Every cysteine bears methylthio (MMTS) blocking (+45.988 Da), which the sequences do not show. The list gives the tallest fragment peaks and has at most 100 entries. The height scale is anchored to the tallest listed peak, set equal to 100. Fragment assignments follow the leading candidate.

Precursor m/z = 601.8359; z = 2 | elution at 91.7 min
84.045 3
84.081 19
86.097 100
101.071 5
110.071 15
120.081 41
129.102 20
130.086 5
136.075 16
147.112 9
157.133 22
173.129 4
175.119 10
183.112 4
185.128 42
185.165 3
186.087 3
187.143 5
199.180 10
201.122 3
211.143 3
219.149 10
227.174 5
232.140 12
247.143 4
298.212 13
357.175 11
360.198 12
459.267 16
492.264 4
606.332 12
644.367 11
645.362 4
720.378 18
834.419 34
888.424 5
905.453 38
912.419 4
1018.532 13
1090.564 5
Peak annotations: 84.045 imm(Q-17), 86.097 imm(L/I), 101.071 imm(Q), 120.081 imm(F), 157.133 a2, 175.119 y1, 185.128 b2, 186.087 internal-AN, 219.149 internal-FV-28, 232.140 y2, 247.143 internal-FV, 298.212 b3, 360.198 y3, 459.267 y4, 606.332 y5, 720.378 y6, 834.419 y7, 888.424 y8-17, 905.453 y8, 1018.532 y9
Leading candidate: LALANNFVQGR
ID confidence: 99%
Lower-ranked matches: n/a
PTMs: none
Calculated monoisotopic mass: 1201.6568 Da
Precursor mass error: +0.4 ppm
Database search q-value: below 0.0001
Protein match: Transcription factor IIIB 70 kDa subunit (BRF1, P29056)
Protein positions: 110-120
Precursor neutral mass: 1201.657 Da

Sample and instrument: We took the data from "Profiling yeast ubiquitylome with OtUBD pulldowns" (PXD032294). Organism: Saccharomyces cerevisiae. Experimental condition: material: whole cell lysate, affinity pulldown eluate; medium: YPD; time: mid-exponential phase. Cleaved with trypsin. Measured on Q Exactive.